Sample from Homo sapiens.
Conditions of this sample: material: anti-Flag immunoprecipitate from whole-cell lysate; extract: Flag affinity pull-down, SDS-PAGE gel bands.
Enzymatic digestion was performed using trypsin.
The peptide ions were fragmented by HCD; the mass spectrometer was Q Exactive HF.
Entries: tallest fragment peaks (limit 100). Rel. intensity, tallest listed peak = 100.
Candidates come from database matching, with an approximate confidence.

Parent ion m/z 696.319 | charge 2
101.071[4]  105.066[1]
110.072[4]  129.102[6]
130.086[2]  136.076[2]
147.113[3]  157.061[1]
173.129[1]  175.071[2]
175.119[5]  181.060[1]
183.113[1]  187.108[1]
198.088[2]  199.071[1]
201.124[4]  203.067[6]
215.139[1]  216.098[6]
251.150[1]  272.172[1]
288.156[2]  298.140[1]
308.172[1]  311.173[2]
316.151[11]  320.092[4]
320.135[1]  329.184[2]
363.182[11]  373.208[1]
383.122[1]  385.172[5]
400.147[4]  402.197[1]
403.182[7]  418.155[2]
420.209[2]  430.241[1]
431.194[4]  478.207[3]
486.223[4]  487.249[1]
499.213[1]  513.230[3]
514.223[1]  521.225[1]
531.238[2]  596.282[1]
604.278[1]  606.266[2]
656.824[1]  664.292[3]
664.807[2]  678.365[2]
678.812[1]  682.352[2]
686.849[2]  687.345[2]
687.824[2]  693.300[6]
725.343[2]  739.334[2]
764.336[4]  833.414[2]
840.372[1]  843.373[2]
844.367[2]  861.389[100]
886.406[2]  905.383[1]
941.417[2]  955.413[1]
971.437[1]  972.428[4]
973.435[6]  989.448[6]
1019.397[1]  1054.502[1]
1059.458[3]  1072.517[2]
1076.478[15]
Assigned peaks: y1 +R at 175.119; y3 +GM at 363.182; y4 +D at 478.207; y5 +Q at 606.266; y6 +S at 693.300; y7 +A at 764.336; y8 +P at 861.389; y8^2+ at 431.194; y9 +Q at 989.448; y10 +S at 1076.478; b2 +SD at 203.067; b3 +I at 316.151; b4 +S at 403.182; b5 +Q at 531.238; y8-18 at 843.373; y8-17 at 844.367; y9-18 at 971.437; y9-17 at 972.428; y9-18^2+ at 486.223; y10-17 at 1059.458; b3-18 at 298.140; b4-18 at 385.172; b5-18 at 513.230; a2 at 175.071; a3 at 288.156; int. IS-28 at 173.129; int. IS-18 at 183.113; int. SQ-18 at 198.088; int. IS at 201.124; int. SQ at 216.098; int. ISQ-18 at 311.173; int. ISQ at 329.184; int. PASQD at 499.213; immonium Q at 101.071
Likeliest peptide: SDISQPASQDGMR 99%
Monoisotopic mass: 1390.6147 Da | Backbone bonds with an ion: 10 of 12 | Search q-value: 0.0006 | Precursor neutral mass: 1390.623 Da